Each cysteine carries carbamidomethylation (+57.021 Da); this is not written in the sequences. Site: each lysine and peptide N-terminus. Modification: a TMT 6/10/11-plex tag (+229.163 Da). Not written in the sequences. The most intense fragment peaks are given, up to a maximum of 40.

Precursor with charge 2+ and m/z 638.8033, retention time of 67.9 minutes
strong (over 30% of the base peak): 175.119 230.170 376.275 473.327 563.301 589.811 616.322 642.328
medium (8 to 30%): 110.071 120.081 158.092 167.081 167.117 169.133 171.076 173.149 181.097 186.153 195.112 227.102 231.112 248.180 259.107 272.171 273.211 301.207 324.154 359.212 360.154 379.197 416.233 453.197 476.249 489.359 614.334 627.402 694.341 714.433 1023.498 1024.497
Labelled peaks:
whole tag	230.17
b3	563.30
y5-H3PO4	616.32
p-H3PO4++	589.81
y1	175.12
b4	694.34
F immonium	120.08
b1	301.21
a1	273.21
y1-NH3	158.09
Leading candidate: AFDMIS[Phospho]QR
Reliability: almost certain, 98%
Could also be: -
Elemental formula: C49[13C]4H87N13[15N]O18PS
Error: +2.7 ppm
Bond coverage: 4 of 7
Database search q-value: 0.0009
Protein: PDZ domain-containing protein GIPC1 (GIPC1, O14908)
Organism: Homo sapiens
Measured neutral mass: 1275.592 Da
Order not fixed by the main ion series: F2-D3, I5-Q7

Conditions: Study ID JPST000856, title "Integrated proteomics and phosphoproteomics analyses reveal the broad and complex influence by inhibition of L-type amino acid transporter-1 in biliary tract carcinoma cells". The sample derives from Homo sapiens. Sample conditions: strain: HuCCT1; material: biliary tract cancer cells; extract: IMAC phosphopeptide enrichment. The proteins had been digested by trypsin. Spectra from Q Exactive.